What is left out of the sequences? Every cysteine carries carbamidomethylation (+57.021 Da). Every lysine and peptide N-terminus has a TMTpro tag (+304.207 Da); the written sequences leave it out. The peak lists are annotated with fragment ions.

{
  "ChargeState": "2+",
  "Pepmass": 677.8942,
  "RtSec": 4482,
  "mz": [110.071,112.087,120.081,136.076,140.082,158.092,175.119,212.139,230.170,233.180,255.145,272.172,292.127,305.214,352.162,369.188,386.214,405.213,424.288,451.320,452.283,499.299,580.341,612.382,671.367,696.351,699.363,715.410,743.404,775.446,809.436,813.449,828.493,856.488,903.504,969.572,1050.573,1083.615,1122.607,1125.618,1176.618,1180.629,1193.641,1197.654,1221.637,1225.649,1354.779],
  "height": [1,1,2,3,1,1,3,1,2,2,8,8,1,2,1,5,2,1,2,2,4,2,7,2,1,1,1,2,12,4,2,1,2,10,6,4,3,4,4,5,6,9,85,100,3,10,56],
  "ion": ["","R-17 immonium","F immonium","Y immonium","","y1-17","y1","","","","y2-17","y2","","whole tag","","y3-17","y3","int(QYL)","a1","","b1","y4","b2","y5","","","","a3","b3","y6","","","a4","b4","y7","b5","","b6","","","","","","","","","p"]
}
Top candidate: FQYLLNPR (tentative) or FQYILNPR (doubtful)

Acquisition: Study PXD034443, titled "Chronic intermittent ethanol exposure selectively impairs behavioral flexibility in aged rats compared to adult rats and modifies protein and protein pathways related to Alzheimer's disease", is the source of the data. The sample was sourced from Rattus norvegicus. Sample details: material: hippocampus; time: aged (70 weeks old at start); tmt mix: ethanol gavage and water gavage rats; fraction: 22. Enzyme: trypsin. MS/MS acquired on Q Exactive HF.